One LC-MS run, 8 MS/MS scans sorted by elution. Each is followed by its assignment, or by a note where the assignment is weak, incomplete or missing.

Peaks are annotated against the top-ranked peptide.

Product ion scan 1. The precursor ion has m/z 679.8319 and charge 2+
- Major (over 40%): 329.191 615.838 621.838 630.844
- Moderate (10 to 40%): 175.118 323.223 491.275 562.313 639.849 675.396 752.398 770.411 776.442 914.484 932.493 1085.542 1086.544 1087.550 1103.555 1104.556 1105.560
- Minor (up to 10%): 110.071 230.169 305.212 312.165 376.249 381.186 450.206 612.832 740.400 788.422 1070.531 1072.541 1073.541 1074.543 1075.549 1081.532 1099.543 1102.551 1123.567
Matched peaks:
175.118  y1
329.191  y3
376.249  b1
491.275  b2
562.313  b3
675.396  b4
776.442  b5
312.165  y3-NH3
770.411  y8-H3PO4
932.493  b7-H3PO4
630.844  prec-H3PO4^2
305.212  cleaved tag
What it could be:
- [+304.2071]-ADALTSS[+79.9663]PGR, very likely
- [+304.2071]-ADALTS[+79.9663]SPGR, long shot
These differ only in where the modification sits.

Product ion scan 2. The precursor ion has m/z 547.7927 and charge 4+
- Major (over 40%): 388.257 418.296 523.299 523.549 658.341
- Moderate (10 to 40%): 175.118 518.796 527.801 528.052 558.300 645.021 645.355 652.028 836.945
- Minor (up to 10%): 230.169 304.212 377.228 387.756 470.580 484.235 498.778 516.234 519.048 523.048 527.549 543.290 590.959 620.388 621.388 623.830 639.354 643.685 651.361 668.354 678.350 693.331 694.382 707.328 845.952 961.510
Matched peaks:
175.118  y1
304.212  y2^2
388.257  y4^2
590.959  y12^3
418.296  b1
961.510  b6
623.830  b8^2
707.328  b9^2
694.382  y9-H3PO4^2
836.945  y12-H3PO4^2
658.341  b9-H3PO4^2
523.299  prec-H3PO4^4
543.290  prec-H2O^4
523.549  prec-H3PO4^4 M+1
What it could be:
- [+304.2071]-LPTSEEERS[+79.9663]PAK[+304.2071]R, near certain

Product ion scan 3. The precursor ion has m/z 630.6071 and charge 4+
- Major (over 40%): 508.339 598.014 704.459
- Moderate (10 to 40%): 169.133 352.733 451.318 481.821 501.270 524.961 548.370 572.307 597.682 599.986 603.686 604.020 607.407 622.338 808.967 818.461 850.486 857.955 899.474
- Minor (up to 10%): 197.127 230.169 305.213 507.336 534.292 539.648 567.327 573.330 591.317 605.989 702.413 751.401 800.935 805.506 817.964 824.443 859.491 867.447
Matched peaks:
451.318  y1
508.339  y2
607.407  y3
704.459  y4
352.733  y4^2
805.506  y5
751.401  b7^2
501.270  b7^3
800.935  b8^2
534.292  b8^3
857.955  b9^2
572.307  b9^3
605.989  b10^3
481.821  b3-H3PO4^2
702.413  b7-H3PO4^2
808.967  b9-H3PO4^2
859.491  b10-H3PO4^2
899.474  b10-H2O^2
169.133  int(PV-CO)
197.127  int(PV)
305.213  cleaved tag
What it could be:
- [+304.2071]-K[+304.2071]RS[+79.9663]PTENVNTPVGK[+304.2071], near certain

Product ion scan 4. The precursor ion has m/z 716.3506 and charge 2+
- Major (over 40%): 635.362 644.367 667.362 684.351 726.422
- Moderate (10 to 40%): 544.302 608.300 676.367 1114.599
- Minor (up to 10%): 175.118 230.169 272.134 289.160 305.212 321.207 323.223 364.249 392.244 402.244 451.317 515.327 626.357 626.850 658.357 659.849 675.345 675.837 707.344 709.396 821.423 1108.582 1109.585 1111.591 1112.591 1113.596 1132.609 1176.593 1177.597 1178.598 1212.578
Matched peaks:
175.118  y1
289.160  y2
402.244  y3
515.327  y4
726.422  y6
392.244  b1
272.134  y2-NH3
709.396  y6-NH3
608.300  b3-H3PO4
364.249  a1
667.362  prec-H3PO4^2
684.351  prec-CH4SO^2
707.344  prec-H2O^2
305.212  cleaved tag
What it could be:
- [+304.2071]-SM[+15.9949]S[+79.9663]PNLLNR, near certain

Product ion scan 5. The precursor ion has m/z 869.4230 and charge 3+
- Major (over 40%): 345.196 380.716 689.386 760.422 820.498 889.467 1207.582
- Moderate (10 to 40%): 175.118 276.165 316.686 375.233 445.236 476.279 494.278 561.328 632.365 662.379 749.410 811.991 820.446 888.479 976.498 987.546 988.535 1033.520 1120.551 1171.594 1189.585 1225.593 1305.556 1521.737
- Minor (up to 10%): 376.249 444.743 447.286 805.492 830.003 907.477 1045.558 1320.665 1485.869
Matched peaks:
175.118  y1
276.165  y2
375.233  y3
476.279  y4
662.379  y6
749.410  y7
820.446  y8
907.477  y9
1305.556  y13
376.249  b1
447.286  b2
561.328  b4
632.365  b5
689.386  b6
760.422  b7
888.479  b8
987.546  b9
889.467  y9-H2O
445.236  y9-H2O^2
976.498  y10-H3PO4
1033.520  y11-H3PO4
1120.551  y12-H3PO4
1207.582  y13-H3PO4
1320.665  y14-H3PO4
1521.737  y17-H3PO4
1171.594  b12-NH3
What it could be:
- [+304.2071]-AAGGAGAQVGGSISSGS[+79.9663]SASSVTVTR, likely
- [+304.2071]-AAGGAGAQVGGSISSGSS[+79.9663]ASSVTVTR, long shot
These differ only in where the modification sits.

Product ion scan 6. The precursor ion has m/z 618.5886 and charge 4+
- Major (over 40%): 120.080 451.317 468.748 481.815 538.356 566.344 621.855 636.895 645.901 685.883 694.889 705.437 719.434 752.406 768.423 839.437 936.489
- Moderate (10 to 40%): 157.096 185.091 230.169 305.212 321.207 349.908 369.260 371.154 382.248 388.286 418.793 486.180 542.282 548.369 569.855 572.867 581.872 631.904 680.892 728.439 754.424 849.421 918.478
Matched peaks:
451.317  y1
566.344  y2
752.406  y4
839.437  y5
936.489  y6
468.748  y6^2
542.282  y7^2
369.260  b1^2
418.793  b2^2
694.889  b7^2
768.423  b8^2
918.478  y6-H2O
481.815  b4-H3PO4^2
538.356  b5-H3PO4^2
581.872  b6-H3PO4^2
621.855  b6-H2O^2
645.901  b7-H3PO4^2
685.883  b7-H2O^2
719.434  b8-H3PO4^2
157.096  int(VG)
185.091  int(PS)
371.154  int(PSGE)
486.180  int(PSGED)
120.080  F immonium
305.212  cleaved tag
What it could be:
- [+304.2071]-K[+304.2071]VGS[+79.9663]LSQFPSGEDK[+304.2071], near certain

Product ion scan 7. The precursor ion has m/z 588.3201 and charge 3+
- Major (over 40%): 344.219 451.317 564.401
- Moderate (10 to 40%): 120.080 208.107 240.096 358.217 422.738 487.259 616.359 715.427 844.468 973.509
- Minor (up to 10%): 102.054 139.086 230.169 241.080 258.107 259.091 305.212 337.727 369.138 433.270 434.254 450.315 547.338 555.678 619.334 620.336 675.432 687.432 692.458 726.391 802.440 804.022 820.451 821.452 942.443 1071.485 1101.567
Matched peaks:
451.317  y1
564.401  y2
692.458  y3
434.254  b1
547.338  b2
942.443  b5
1071.485  b6
675.432  y3-NH3
616.359  b3-H3PO4
715.427  b4-H3PO4
844.468  b5-H3PO4
973.509  b6-H3PO4
1101.567  b7-H3PO4
240.096  int(EQ-H2O)
241.080  int(EE-H2O)
258.107  int(EQ)
259.091  int(EE)
102.054  E immonium
305.212  cleaved tag
What it could be:
- [+304.2071]-ELS[+79.9663]VEEQIK[+304.2071], near certain

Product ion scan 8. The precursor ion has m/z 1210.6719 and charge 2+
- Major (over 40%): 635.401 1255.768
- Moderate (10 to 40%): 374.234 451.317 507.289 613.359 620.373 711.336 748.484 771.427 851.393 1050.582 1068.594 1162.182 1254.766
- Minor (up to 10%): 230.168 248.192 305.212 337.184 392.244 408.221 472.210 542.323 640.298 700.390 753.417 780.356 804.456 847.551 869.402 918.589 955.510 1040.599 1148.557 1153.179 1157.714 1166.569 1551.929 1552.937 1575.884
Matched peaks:
451.317  y1
635.401  y3
748.484  y4
847.551  y5
918.589  y6
1157.714  y9
1254.766  y10
1551.929  y13
472.210  b1
640.298  b3
711.336  b4
869.402  b6
1166.569  b9
542.323  b3-H3PO4
613.359  b4-H3PO4
700.390  b5-H3PO4
780.356  b5-H2O
771.427  b6-H3PO4
851.393  b6-H2O
955.510  b8-H3PO4
1068.594  b9-H3PO4
1148.557  b9-H2O
337.184  int(PPAA)
408.221  int(PPAAA)
507.289  int(PPAAAV)
305.212  cleaved tag
1255.768  y10 M+1
1552.937  y13 M+1
What it could be:
- [+304.2071]-S[+79.9663]PAASAPSLPPAAAVLPSK[+304.2071], near certain

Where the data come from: Sample conditions: fraction: 6. Enzyme used for proteolysis: trypsin. Precursor fragmentation: HCD.